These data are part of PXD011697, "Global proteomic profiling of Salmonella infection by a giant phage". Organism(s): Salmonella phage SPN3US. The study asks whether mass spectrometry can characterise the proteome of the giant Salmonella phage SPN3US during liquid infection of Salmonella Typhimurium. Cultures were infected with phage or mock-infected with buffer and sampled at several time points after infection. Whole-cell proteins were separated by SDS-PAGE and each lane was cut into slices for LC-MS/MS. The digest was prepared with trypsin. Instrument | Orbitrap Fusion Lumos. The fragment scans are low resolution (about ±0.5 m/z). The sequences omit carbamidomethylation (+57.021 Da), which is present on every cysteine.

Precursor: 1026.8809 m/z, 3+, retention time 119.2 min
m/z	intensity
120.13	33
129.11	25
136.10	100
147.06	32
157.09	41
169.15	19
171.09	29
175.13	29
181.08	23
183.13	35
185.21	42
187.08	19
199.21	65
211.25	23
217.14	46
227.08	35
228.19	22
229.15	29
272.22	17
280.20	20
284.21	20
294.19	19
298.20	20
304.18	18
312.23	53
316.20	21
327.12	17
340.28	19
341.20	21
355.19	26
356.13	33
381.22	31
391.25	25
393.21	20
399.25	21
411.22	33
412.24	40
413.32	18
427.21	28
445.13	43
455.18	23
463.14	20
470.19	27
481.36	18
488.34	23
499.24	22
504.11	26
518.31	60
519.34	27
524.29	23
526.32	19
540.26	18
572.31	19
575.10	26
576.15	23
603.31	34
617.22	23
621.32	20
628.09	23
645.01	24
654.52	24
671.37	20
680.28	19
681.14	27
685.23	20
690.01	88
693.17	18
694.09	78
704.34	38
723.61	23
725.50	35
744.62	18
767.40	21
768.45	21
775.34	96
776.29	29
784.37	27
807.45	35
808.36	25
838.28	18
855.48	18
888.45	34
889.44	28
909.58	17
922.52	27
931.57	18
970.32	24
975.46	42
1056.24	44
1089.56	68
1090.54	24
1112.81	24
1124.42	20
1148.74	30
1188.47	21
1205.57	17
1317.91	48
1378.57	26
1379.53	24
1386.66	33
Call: ESIDPIEAIRPAWLTPTVNSIAADLMVR (99%)
PTMs: none; Formula: C137H224N36O42S; Error: -0.4 ppm; Share of listed intensity explained: 28%; Neutral mass: 3077.621 Da
Annotation: 775.34 -> y7, 1089.56 -> y10, 518.31 -> y4, 1317.91 -> y24(2+), 217.14 -> b2, 1056.24 -> y19(2+), 445.13 -> b4, 975.46 -> y9, 157.09 -> y1-H2O, 704.34 -> y6, 888.45 -> y8, 1386.66 -> y13, 776.29 -> y7 isotope, 175.13 -> y1, 784.37 -> b7, 519.34 -> y4 isotope, 1112.81 -> y20(2+), 1090.54 -> y10 isotope, 488.34 -> y9(2+), 1188.47 -> y11 or b22(2+), 855.48 -> b8, 744.62 -> y14(2+)